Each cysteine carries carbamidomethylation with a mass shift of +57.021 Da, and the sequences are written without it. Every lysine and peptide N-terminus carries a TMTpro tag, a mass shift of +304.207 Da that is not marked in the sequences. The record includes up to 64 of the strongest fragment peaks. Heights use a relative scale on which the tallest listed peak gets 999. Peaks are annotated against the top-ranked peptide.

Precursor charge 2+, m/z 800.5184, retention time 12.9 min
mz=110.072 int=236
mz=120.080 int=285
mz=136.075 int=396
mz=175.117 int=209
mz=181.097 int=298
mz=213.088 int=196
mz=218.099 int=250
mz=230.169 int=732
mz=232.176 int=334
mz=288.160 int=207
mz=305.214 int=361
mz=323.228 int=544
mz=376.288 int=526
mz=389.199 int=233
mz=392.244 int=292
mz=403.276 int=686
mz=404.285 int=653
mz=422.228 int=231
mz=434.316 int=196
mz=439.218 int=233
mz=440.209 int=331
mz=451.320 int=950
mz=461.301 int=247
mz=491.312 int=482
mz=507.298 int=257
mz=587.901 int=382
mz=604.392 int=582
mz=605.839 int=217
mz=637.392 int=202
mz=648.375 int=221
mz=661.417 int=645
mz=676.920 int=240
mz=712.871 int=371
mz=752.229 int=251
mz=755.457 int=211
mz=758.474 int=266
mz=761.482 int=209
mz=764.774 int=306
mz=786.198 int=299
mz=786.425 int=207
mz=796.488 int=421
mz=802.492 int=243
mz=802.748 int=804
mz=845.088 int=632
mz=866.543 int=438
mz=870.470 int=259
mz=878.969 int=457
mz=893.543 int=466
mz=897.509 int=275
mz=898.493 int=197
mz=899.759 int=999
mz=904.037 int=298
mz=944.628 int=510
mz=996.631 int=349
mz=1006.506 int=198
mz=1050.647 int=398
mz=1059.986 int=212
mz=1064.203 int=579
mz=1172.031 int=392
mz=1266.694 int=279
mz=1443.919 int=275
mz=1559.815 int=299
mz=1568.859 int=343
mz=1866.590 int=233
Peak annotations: y1 451.320, b1 404.285, b4 661.417, b3 604.392, a1 376.288, b2 491.312, b7 1050.647, Imm-Y 136.075, whole tag 305.214, y6 996.631
Peptide matches: {"VSIGYLLVK": "almost certain, 98%"}
Monoisotopic mass: 1599.0257 Da; Error: -2.1 ppm; Intensity explained: 23%; Bond coverage: 6 of 8; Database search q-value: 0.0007; Protein: Collagen alpha-2(IV) chain (COL4A2, P08572); Location: 1486-1494

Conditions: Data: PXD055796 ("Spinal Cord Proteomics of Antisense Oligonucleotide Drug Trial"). Taxon: Homo sapiens. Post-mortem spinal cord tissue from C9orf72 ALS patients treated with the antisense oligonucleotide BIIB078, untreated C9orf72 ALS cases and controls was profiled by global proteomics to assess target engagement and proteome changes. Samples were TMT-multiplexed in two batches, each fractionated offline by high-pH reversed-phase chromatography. Recorded for this sample: run type: fraction series; material: spinal cord tissue; extract: high-pH reversed-phase peptide fraction; fraction: 49. The digest was prepared with trypsin. Fragment spectra were generated by HCD and measured on Orbitrap Astral.